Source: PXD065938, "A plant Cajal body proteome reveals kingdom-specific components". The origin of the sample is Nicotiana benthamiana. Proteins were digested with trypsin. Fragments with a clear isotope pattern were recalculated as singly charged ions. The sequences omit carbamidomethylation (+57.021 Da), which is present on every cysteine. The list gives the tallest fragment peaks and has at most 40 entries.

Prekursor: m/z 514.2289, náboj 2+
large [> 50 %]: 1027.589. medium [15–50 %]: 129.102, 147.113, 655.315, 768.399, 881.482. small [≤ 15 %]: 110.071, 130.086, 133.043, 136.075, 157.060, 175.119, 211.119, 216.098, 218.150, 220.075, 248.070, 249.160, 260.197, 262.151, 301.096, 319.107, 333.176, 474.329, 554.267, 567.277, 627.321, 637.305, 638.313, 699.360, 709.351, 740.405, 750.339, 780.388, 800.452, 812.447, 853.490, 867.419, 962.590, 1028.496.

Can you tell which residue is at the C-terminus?
K (lysine).

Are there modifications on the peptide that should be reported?
No reportable modification.

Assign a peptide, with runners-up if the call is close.
CSAAASFDAK (near certain, 99%)

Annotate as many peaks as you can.
y1-H2O: 129.10
y1-NH3: 130.09
a1: 133.04
y1: 147.11
y2: 218.15
a2: 220.08
b2: 248.07
b3-H2O: 301.10
b3: 319.11
y3: 333.18
y5: 567.28
y6: 638.31
y7: 709.35
y8: 780.39
y9: 867.42